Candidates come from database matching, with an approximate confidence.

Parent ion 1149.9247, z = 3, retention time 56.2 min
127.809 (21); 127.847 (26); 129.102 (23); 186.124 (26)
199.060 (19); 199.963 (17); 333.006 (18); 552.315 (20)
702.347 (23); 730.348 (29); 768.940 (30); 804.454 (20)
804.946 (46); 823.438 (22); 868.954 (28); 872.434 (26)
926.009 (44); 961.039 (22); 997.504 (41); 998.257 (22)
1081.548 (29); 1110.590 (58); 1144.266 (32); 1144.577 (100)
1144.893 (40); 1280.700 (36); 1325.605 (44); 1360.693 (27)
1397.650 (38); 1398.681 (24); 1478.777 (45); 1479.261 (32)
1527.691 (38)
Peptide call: RAGTENTPGIIGLGKAAELAMANMEQEAAYLTR (strong)
PTMs: none; Molecular formula: C146H243N43O49S2; Calculated monoisotopic mass: 3446.7286 Da; Precursor mass error: +6.9 ppm; Matched intensity: 39%; Bond coverage: 11 of 32; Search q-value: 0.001; Observed mass: 3446.752 Da; Order taken from the database: R1-T7, P8-I10, G12-L13, G14-A16, L19-A20, M21-A22, N23-Q26, E27-A29, Y30-R33
Peaks accounted for: 186.124 = y3-18^2+, 552.315 = y4, 730.348 = b7, 768.940 = b16^2+, 804.454 = b17^2+, 823.438 = y7, 868.954 = b18^2+, 961.039 = b20^2+, 997.504 = b10, 1110.590 = b11, 1280.700 = b13, 1325.605 = y11, 1527.691 = y13

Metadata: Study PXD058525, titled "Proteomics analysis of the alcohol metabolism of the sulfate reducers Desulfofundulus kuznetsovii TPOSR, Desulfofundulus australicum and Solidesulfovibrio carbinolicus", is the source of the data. Sample conditions: organism: Desulfofundulus kuznetsovii; strain: TPOSR; material: cells; genotype: wild type; treatment: electron donor: butanol; dose: 5 mM; medium: sulfate basal medium with cobalt and vitamin B12; time: mid-exponential phase; setting: 55 °C. The proteins had been digested by trypsin. MS2 spectra: HCD, acquired on Orbitrap Exploris 480.